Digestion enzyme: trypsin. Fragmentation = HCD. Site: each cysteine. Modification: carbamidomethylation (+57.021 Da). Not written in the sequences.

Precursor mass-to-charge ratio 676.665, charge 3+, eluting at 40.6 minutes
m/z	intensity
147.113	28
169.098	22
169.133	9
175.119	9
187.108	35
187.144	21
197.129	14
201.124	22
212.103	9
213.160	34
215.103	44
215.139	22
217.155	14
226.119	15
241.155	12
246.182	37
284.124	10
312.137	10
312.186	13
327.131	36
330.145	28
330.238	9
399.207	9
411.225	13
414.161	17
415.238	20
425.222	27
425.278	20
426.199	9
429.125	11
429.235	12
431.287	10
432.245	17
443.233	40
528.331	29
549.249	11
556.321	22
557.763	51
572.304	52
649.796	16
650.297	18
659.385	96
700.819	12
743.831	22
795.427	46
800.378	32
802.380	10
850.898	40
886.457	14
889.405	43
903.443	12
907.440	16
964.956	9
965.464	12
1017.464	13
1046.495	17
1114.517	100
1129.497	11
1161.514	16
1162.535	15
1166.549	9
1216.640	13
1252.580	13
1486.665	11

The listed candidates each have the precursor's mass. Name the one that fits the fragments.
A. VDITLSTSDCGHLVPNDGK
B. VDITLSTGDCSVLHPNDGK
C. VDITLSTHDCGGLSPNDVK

C
Matches among the b and y ions: 10 for A, 10 for B and 15 for C.

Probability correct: 99%
Peaks accounted for: y1 = 147.11; a2 = 187.11; b2 = 215.10; y2 = 246.18; internal-PND = 327.13; b4-H2O = 411.23; internal-SPND = 414.16; internal-PNDV = 426.20; b4 = 429.24; y5 = 572.30; y12++ = 649.80; y12++ 13C = 650.30; y14++ = 743.83; y15++ = 800.38; y16++ = 850.90; y9 = 886.46; y17++ = 907.44; y18++ = 964.96; y18++ 13C = 965.46; y10 = 1046.50; y11 = 1161.51; y14 = 1486.67